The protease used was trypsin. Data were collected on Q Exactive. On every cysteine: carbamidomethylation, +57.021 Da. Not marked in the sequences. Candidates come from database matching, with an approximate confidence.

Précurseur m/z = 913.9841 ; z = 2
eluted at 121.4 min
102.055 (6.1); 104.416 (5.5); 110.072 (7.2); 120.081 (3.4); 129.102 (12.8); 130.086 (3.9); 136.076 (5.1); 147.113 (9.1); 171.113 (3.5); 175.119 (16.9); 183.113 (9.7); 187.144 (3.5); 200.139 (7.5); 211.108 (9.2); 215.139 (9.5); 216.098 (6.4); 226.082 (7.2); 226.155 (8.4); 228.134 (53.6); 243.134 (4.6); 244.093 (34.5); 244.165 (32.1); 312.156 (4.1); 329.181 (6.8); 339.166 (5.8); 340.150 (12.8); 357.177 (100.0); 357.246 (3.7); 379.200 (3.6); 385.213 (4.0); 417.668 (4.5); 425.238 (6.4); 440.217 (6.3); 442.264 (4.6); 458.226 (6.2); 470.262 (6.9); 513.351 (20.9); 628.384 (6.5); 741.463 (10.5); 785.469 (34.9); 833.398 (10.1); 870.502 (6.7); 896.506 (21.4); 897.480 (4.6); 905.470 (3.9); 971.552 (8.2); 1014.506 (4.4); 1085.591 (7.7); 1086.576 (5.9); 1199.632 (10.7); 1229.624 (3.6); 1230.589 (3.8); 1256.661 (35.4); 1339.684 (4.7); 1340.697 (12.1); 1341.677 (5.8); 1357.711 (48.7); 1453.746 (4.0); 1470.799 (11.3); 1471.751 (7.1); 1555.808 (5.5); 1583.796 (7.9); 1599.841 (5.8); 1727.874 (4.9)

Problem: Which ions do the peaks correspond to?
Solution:
m/z 102.055: imm(E)
m/z 129.102: y1-H2O
m/z 130.086: y1-NH3
m/z 147.113: y1
m/z 187.144: internal IT-CO
m/z 200.139: a2
m/z 211.108: b2-NH3
m/z 215.139: internal IT
m/z 216.098: internal NT
m/z 226.082: internal NE-H2O
m/z 226.155: y2-H2O
m/z 228.134: b2
m/z 243.134: internal EI
m/z 244.093: internal NE
m/z 244.165: y2
m/z 329.181: a3
m/z 339.166: b3-H2O
m/z 340.150: b3-NH3
m/z 357.177: b3
m/z 357.246: y3
m/z 442.264: a4
m/z 458.226: internal NEIT
m/z 470.262: b4
m/z 513.351: y4
m/z 628.384: y5
m/z 741.463: y6
m/z 870.502: y7
m/z 905.470: precursor-NH3^2
m/z 971.552: y8
m/z 1085.591: y9
m/z 1199.632: y10
m/z 1256.661: y11
m/z 1339.684: y12-H2O
m/z 1340.697: y12-NH3
m/z 1357.711: y12
m/z 1453.746: y13-NH3
m/z 1470.799: y13
m/z 1555.808: a14
m/z 1583.796: b14
m/z 1599.841: y14

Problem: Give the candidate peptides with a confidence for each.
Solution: INEITGNNTELDRLPK
Posterior probability: 0.99
Other candidates: none close